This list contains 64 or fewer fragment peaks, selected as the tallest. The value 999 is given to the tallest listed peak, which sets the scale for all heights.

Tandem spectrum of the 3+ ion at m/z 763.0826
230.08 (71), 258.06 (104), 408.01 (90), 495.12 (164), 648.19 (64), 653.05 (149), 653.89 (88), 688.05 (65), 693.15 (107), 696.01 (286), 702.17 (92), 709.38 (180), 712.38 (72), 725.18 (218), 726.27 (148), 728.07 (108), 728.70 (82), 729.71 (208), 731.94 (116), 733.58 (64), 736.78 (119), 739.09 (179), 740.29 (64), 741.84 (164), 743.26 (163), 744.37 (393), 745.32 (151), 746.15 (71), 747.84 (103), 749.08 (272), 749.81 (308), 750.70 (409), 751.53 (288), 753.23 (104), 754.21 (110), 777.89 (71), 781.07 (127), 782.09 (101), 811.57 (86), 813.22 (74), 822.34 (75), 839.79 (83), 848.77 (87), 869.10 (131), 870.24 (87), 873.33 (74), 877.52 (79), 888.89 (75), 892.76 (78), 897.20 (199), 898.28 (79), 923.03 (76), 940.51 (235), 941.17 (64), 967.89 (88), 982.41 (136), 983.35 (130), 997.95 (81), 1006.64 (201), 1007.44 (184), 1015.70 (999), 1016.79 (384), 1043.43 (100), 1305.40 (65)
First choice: (cam)-SLPSLGWALPALTTLDVSFNK
Confidence: 0.35
Competing matches: other 0.65
Precursor neutral mass: 2286.226 Da
Matched peaks: 408.01 = y3 | 495.12 = y4 | 709.38 = y6 | 822.34 = y7 | 1305.40 = y12 | 1015.70 = y19++ | 258.06 = b2 | 982.41 = b9 | 733.58 = b14++ | 897.20 = b17++ | 940.51 = b18++ | 781.07 = b15-H2O++ | 230.08 = a2

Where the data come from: Proteolysis was carried out with trypsin. The spectra were recorded with CID fragmentation. Fragment masses are of low resolution, good to about 0.5 m/z.